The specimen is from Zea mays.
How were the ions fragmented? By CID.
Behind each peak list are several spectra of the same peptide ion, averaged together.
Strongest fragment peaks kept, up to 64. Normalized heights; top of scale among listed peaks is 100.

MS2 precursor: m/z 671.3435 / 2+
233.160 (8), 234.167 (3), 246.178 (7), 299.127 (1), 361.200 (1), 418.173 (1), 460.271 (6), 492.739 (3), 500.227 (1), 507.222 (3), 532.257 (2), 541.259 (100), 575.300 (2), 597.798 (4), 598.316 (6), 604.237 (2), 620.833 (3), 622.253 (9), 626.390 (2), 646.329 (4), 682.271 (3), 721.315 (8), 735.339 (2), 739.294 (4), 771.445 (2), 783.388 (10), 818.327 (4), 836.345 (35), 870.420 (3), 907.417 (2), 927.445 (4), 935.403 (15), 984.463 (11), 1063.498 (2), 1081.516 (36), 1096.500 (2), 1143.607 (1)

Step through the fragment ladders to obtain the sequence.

Since the precursor at m/z 671.3435 has charge 2+, its neutral mass is 1340.672 Da.

y ladder, starting at 19.018 for water plus a proton, read from the C-terminus:
y2 246.178: +227.160 = maybe K + V; order not shown
y3 361.200: +115.022 = D
y4 460.271: +99.071 = V
y5 575.300: +115.029 = D
y6 646.329: +71.029 = A
y7 783.388: +137.059 = H
y8 870.420: +87.032 = S
y9 927.445: +57.025 = G
y10 984.463: +57.018 = G
y11 1081.516: +97.053 = P
Last y ion to MH+: 260.16 = maybe F + L/I; order not shown

These singly charged ions give only part of the sequence: (260.16 Da)PGGSHADVD(227.160 Da).

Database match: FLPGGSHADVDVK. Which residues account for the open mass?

FL weighs 260.152, for the gap of 260.16.
VK weighs 227.163, for the gap of 227.160.
The peptide's calculated mass is 1340.672 Da.

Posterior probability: 0.99
Peak annotations:
233.16,a2
234.17,a2 isotope
246.18,y2
299.13,internal PGGS
361.20,y3
460.27,y4
492.74,y10²⁺
507.22,internal PGGSHA
532.26,y11-H2O²⁺
541.26,y11²⁺
575.30,y5
597.80,y12²⁺
646.33,y6
783.39,y7
870.42,y8
927.45,y9
984.46,y10
1063.50,y11-H2O
1081.52,y11
1096.50,b11